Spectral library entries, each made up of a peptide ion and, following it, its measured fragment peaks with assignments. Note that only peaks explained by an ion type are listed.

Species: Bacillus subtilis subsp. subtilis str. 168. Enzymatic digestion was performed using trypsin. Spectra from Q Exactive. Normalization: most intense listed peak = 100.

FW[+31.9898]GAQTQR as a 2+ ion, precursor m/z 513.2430
101.071 9 Q immonium
120.081 100 F immonium
158.092 3 y1-NH3
175.119 15 y1
366.145 4 b2
404.225 9 y3
532.283 8 y4
603.320 12 y5
660.344 64 y6
878.406 9 y7
Confidence in the match: 90%

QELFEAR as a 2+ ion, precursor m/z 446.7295
101.071 10 a1
102.055 46 E immonium
112.088 7 R-NH3 immonium
120.081 82 F immonium
158.092 18 y1-NH3
175.119 100 y1
230.113 15 a2
240.098 32 b2-H2O
241.081 22 b2-NH3
246.156 99 y2
258.107 25 b2
353.179 10 b3-H2O
354.166 14 b3-NH3
522.269 93 y4
635.352 75 y5
Confidence in the match: 99%